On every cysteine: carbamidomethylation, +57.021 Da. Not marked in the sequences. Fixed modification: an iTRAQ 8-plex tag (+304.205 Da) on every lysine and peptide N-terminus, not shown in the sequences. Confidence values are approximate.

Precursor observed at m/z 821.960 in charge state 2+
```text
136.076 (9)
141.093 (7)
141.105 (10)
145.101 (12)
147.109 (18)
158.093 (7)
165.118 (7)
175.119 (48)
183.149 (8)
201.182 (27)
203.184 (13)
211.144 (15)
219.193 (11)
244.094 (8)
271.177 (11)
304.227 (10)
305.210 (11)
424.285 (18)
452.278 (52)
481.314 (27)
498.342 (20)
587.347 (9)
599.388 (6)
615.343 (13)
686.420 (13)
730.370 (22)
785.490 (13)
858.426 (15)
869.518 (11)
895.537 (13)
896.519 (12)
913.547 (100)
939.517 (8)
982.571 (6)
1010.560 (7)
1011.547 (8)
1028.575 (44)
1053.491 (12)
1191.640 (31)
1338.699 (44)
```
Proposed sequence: FYN[Deamidated]QVSTPLLR
Est. probability: 0.99
Also possible: none
Modifications: deamidation on N3
Intensity explained: 78%
Bond coverage: 8 of 10
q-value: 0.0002
Neutral mass: 1641.905 Da
Residues the ladder does not order: P8-L10
Fragment ions: y8 913.547 | b1 452.278 | y1 175.119 | y9 1028.575 | b9-NH3 1338.699 | y10 1191.640 | y4-NH3 481.314 | b3 730.370 | y4 498.342 | a1 424.285 | int. PL 211.144 | b4 858.426 | b2 615.343 | y7 785.490 | y8-H2O 895.537 | y6 686.420 | y8-NH3 896.519 | y2-NH3 271.177 | a2 587.347 | imm(Y) 136.076 | int. PL-CO 183.149 | y9-NH3 1011.547 | int. N[Deamidated]Q 244.094 | y1-NH3 158.093 | y9-H2O 1010.560 | y5 599.388

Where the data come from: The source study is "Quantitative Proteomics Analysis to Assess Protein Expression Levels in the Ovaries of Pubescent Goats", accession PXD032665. This sample is of Capra hircus origin. Sample conditions: strain: Anhui white goat; material: ovary; itraq mix: prepubertal and pubertal ovaries. The digest was prepared with trypsin. Spectra were acquired on Q Exactive HF.